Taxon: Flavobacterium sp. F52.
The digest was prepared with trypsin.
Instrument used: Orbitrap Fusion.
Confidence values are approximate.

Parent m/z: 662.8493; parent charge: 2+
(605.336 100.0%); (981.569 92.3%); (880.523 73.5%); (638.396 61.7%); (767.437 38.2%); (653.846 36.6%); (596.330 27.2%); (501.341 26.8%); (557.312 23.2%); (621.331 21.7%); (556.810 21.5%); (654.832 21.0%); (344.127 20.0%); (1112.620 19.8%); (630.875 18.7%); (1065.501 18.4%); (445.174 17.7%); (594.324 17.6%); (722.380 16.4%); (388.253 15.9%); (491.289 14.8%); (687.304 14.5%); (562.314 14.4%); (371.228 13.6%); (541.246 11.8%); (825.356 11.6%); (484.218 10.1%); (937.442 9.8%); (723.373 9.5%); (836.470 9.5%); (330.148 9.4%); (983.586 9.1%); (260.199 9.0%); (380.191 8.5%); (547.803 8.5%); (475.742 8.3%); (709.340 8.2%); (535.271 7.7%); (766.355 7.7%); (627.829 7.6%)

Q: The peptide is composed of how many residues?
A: 11 residues long.

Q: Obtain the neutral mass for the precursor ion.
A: The m/z less the proton mass (1.00728), all multiplied by 2, is 1323.684 Da.

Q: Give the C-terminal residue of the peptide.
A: Residue: lysine (K).

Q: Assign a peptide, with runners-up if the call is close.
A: DPMTLEHLQIK (prob. 0.99)

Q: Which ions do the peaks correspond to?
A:
m/z 605.336: y10++
m/z 981.569: y8
m/z 880.523: y7
m/z 638.396: y5
m/z 767.437: y6
m/z 653.846: prec-H2O++
m/z 596.330: y10-H2O++
m/z 501.341: y4
m/z 557.312: y9++ isotope
m/z 556.810: y9++
m/z 344.127: b3
m/z 1112.620: y9
m/z 1065.501: b9
m/z 445.174: b4
m/z 388.253: y3
m/z 491.289: y8++
m/z 687.304: b6
m/z 371.228: y3-NH3
m/z 937.442: b8
m/z 330.148: internal PMT
m/z 260.199: y2
m/z 380.191: internal LEH
m/z 547.803: y9-H2O++

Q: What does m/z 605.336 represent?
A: Identity of m/z 605.336: y10++ - the last 10 residues (PMTLEHLQIK), charge 2+.

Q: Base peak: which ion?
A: The identity of the m/z 605.336 peak is y10++: the last 10 residues (PMTLEHLQIK), charge 2+.

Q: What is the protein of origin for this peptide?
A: FAD dependent oxidoreductase (SAMN02927916_3681, A0ABY0M011, Flavobacterium anhuiense), residues 475 to 485; it is shared, with other genes numbering 2.

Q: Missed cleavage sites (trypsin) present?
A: No missed cleavages.